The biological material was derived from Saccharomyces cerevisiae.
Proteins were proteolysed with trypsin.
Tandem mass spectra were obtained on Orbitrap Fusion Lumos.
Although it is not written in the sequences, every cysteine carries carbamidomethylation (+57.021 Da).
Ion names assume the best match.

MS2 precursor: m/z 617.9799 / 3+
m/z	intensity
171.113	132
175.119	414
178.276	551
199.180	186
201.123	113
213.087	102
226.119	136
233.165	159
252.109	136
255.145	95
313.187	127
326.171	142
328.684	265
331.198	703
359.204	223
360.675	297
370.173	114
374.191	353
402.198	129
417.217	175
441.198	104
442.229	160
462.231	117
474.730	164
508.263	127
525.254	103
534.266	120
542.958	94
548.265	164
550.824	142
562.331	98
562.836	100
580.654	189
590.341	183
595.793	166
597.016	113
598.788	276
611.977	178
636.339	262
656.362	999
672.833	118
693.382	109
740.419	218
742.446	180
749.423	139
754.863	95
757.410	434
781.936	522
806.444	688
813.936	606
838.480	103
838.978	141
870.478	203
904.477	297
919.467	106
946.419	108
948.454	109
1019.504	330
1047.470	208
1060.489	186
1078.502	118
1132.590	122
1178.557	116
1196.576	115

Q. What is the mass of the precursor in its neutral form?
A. Result 1850.918 Da; calc: (m/z − 1.00728) × 3.

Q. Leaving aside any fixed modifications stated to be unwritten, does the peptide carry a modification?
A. No, there is none to report.

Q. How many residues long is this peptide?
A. The peptide is 16 residues long.

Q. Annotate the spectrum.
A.
331.198 → y3
656.362 → y6
328.684 → y6++
757.410 → y7
904.477 → y8
1019.504 → y9
1132.590 → y10
672.833 → y12++
252.109 → b2
508.263 → b4
360.675 → b6++
417.217 → b7++
948.454 → b8
474.730 → b8++
548.265 → b9++
1196.576 → b10
598.788 → b10++
313.187 → y3-H2O
442.229 → y4-H2O
1078.502 → b9-NH3
1178.557 → b10-H2O
611.977 → precursor-H2O+++
213.087 → internal PD
226.119 → internal QP
326.171 → internal PDL
441.198 → internal PDLD

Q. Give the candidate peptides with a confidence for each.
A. HNKQPDLDFTPVEPSK, very high, 99%

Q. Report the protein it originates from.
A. DNA replication licensing factor MCM7 (MCM7, P38132), residues 622 to 637.

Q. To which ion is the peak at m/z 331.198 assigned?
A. At m/z 331.198: y3, corresponding to the last 3 residues (PSK), charge 1+.

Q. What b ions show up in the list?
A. b2, b4, b6, b7, b8, b9 and b10.